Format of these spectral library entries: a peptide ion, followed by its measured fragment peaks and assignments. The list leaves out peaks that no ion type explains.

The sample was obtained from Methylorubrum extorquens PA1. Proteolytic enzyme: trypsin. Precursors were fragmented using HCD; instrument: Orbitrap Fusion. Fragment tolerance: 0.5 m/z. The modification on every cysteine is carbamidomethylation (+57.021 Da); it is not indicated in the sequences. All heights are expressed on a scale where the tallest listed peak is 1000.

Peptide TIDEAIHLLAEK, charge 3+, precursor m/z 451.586
1) 129.08=223 "y1-H2O"
2) 147.15=126 "y1"
3) 187.17=1000 "a2"
4) 215.15=69 "b2"
5) 258.07=90 "y2-H2O"
6) 276.19=67 "y2"
7) 322.26=66 "b6^2+"
8) 347.15=94 "y3"
9) 356.06=136 "y6^2+"
10) 459.17=100 "b4"
11) 460.31=102 "y4"
12) 569.78=75 "y10^2+"
13) 573.36=118 "y5"
14) 710.57=128 "y6"
15) 711.49=67 "y6 isotope"
Probability correct: 99%

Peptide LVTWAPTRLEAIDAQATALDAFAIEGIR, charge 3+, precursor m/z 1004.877
1) 158.94=487 "imm(W)"
2) 185.31=748 "a2"
3) 330.11=296 "y6^2+"
4) 345.18=1000 "y3"
5) 474.35=402 "y4"
6) 500.32=480 "b4"
7) 571.29=367 "b5"
8) 587.38=368 "y5"
9) 619.88=338 "b11^2+"
10) 734.13=321 "b13^2+"
11) 769.47=416 "b7 or b14^2+"
12) 805.66=682 "y7"
13) 806.63=318 "y7 isotope"
14) 831.41=406 "y16^2+"
15) 869.08=310 "b16^2+"
16) 876.52=324 "y8"
17) 991.77=555 "y9"
18) 1104.65=459 "y10"
19) 1175.70=374 "y11"
20) 1276.49=393 "y12"
Probability correct: 99%

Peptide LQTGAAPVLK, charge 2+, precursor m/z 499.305
1) 129.16=332 "y1-H2O"
2) 147.19=158 "y1"
3) 225.14=255 "b2-NH3"
4) 242.15=569 "b2"
5) 260.17=81 "y2"
6) 359.27=73 "y3"
7) 400.14=211 "b4"
8) 456.28=581 "y4"
9) 509.33=70 "y5-H2O"
10) 527.33=196 "y5"
11) 638.42=150 "y7-NH3"
12) 655.56=536 "y7"
13) 756.52=1000 "y8"
14) 757.49=312 "y8 isotope"
Probability correct: 99%

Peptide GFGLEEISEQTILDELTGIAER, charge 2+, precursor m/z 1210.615
1) 175.24=164 "y1"
2) 262.08=239 "b3"
3) 304.21=212 "y2"
4) 375.23=1000 "y3 or b4"
5) 486.30=162 "b5-H2O"
6) 488.30=193 "y4"
7) 545.37=547 "y5"
8) 615.44=216 "b6-H2O or y11^2+"
9) 633.35=157 "b6"
10) 646.42=778 "y6"
11) 718.40=177 "a7"
12) 746.54=224 "b7"
13) 759.48=251 "y7"
14) 888.54=397 "y8"
15) 1003.69=520 "y9"
16) 1004.55=298 "y9 isotope"
17) 1090.69=179 "b10"
18) 1116.68=342 "y10"
19) 1174.65=155 "b11-NH3"
20) 1191.62=176 "b11"
21) 1201.36=321 "prec-H2O^2+"
22) 1229.80=176 "y11"
23) 1330.90=267 "y12"
24) 1331.89=197 "y12 isotope"
25) 1675.03=212 "y15"
Probability correct: 99%

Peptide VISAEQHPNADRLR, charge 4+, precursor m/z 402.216
1) 110.27=112 "imm(H)"
2) 175.18=127 "y1"
3) 185.15=679 "a2"
4) 213.19=129 "b2"
5) 288.20=92 "y2"
6) 327.00=192 "y8^3+"
7) 421.26=1000 "y7^2+"
8) 436.42=84 "y11^3+"
9) 444.27=134 "y3"
10) 465.55=353 "y12^3+"
11) 489.89=618 "y8^2+"
12) 554.00=572 "y9^2+"
13) 618.57=628 "y10^2+"
14) 654.13=240 "y11^2+"
15) 697.56=495 "y12^2+"
16) 841.56=77 "y7"
Probability correct: 99%